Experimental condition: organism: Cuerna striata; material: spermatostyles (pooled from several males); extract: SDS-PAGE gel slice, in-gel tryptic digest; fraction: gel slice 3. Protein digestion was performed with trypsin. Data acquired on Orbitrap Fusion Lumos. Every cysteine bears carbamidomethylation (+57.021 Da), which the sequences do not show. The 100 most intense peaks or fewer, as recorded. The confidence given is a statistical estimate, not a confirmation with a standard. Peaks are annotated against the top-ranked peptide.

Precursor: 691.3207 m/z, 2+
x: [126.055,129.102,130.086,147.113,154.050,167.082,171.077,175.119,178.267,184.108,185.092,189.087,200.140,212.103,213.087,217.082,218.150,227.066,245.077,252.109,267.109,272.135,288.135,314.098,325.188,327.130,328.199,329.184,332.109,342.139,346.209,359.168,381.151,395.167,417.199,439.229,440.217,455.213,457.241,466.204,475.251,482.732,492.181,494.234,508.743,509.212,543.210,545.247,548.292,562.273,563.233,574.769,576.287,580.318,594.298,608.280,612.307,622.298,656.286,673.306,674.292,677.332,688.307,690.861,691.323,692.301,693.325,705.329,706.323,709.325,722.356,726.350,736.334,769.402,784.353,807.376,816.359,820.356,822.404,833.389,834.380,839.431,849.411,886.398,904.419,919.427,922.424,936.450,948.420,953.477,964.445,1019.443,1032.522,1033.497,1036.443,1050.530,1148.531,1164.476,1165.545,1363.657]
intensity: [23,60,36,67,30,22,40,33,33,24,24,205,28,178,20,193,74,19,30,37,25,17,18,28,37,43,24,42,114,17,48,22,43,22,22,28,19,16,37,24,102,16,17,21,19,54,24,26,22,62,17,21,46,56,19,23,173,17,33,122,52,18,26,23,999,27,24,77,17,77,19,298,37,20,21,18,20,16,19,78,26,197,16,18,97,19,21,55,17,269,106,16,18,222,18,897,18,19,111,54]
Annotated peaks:
y1-18: 129.102
y1-17: 130.086
y1: 147.113
internal PN-28: 184.108
internal DP-28: 185.092
a2: 189.087
y2-18: 200.140
internal PN: 212.103
internal DP: 213.087
b2: 217.082
y2: 218.150
internal ED-18: 227.066
internal ED: 245.077
internal NH: 252.109
internal HE: 267.109
b3-18: 314.098
internal PNI: 325.188
internal DPN: 327.130
y3-18: 328.199
y3-17: 329.184
b3: 332.109
y3: 346.209
internal NHE: 381.151
internal HEQ: 395.167
internal PNIN: 439.229
y4-18: 457.241
internal HEQA: 466.204
y4: 475.251
internal INHE: 494.234
internal NHEQ: 509.212
b5: 543.210
y10-17(2+): 574.769
internal PNINH: 576.287
y5-18: 594.298
y5: 612.307
b6: 656.286
precursor(2+): 691.323
internal PNINHE: 705.329
y6-17: 709.325
y6: 726.350
y7-17: 822.404
y7: 839.431
y8-17: 936.450
y8: 953.477
y9-18: 1032.522
y9-17: 1033.497
b9: 1036.443
y9: 1050.530
y10-17: 1148.531
b10: 1164.476
y10: 1165.545
Best hit: SEDPNINHEQAK 99%
PTMs: none | Formula: C56H88N18O23 | Precursor error: -0.1 ppm | Explained intensity: 78% | Cleavages seen: 10 of 11 | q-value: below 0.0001 | Observed mass: 1380.627 Da